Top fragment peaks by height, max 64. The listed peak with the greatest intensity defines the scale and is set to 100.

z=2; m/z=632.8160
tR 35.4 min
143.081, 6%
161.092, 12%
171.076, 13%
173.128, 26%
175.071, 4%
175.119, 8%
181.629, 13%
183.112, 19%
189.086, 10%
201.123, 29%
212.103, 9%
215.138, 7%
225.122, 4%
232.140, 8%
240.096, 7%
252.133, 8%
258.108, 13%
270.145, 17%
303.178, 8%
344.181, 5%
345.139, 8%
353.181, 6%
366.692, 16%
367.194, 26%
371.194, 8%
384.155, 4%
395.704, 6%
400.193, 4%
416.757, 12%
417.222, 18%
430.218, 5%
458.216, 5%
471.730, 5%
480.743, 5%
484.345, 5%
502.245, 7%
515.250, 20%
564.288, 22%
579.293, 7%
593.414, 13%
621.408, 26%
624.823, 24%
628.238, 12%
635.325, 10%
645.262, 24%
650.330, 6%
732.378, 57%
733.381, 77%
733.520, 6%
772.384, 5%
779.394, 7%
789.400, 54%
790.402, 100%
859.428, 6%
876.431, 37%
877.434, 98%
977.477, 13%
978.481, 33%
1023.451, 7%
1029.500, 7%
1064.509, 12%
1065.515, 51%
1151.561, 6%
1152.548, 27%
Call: LSSTSGPAFNAGR, very strong, 99%
Theoretical neutral mass: 1263.6208 Da
Mass error: -2.6 ppm
Matched intensity: 34%
Bonds covered: 11 of 12
Measured neutral mass: 1263.617 Da
Termini: one end was not made by the enzyme
Order not shown by the fragments: L1-S2
Fragment annotation: y1 at 175.119, y2 at 232.140, y3 at 303.178, y4 at 417.222, y5 at 564.288, y6 at 635.325, y7 at 732.378, y7^2 at 366.692, y8 at 789.400, y9 at 876.431, y10 at 977.477, y11 at 1064.509, b2 at 201.123, y4-NH3 at 400.193, b2-H2O at 183.112, b3-H2O at 270.145, b4-H2O at 371.194, b6-H2O at 515.250, a2 at 173.128

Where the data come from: The sample was prepared from Arabidopsis thaliana. Recorded for this sample: genotype: DCS2 overexpression (YFP tag); treatment: immunoprecipitation bait DCS2 (YFP tag). Protease for the digest: trypsin. For these measurements the instrument was Orbitrap Fusion and fragmentation was done by HCD.